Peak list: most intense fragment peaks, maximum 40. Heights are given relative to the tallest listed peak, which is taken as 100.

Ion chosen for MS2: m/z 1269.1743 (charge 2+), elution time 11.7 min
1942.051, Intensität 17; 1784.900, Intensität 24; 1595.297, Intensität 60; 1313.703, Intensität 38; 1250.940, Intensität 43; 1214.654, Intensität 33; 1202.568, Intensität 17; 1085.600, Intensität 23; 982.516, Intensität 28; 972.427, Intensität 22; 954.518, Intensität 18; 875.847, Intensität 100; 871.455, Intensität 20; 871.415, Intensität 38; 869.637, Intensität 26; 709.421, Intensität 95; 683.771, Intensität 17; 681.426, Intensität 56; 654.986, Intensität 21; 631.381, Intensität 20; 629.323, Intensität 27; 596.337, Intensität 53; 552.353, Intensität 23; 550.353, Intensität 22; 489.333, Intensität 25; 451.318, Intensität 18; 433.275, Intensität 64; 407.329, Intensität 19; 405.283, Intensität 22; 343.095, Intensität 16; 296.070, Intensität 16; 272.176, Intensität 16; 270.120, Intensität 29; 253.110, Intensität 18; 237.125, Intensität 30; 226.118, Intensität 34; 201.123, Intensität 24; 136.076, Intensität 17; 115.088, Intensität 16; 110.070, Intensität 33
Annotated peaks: imm(Y) = 136.08, int LS = 201.12, int PQ = 226.12, a1 = 405.28, b1 = 433.28, b2 = 596.34, y6-17 = 629.32, a3 = 681.43, b3 = 709.42, y8 = 871.46, y9-18 = 954.52, b6 = 982.52, y10 = 1085.60, y11 = 1214.65, y12 = 1313.70, y18 = 1942.05
Leading candidate: [TMTpro]-QYLSGELEVELTPQGTLAER
Match confidence: 90%
Intensity explained: 46% | Cleavages seen: 8 of 19 | Protein's organism: Homo sapiens | Residues whose order the peaks leave open: S4-E6, L7-E8, L11-T12, P13-R20

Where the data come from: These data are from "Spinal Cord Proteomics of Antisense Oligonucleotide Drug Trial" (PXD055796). Sample species: Homo sapiens. Protein cleavage by trypsin. Fragmentation by HCD; spectra measured on Orbitrap Astral.